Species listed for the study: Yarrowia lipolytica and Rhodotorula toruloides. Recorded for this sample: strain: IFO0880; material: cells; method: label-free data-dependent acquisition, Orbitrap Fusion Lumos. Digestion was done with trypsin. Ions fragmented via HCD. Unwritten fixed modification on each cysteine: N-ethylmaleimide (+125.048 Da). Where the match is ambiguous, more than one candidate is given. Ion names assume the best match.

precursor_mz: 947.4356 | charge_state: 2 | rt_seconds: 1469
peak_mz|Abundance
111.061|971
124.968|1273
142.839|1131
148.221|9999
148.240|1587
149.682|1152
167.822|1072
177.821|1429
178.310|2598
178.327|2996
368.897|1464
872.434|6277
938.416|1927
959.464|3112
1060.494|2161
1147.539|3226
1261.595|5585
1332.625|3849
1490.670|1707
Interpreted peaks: y8 (872.434); y9 (959.464); y11 (1147.539); y12 (1261.595); y13 (1332.625); y15 (1490.670); precursor-H2O^2 (938.416)
Candidates, best first:
#1 ASASSSAANSTSPSGFTHAR, probability 90%
Modified residues: none; Theoretical neutral mass: 1892.8613 Da; Intensity explained: 48%; Bond coverage: 6 of 19; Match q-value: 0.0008; Measured neutral mass: 1892.857 Da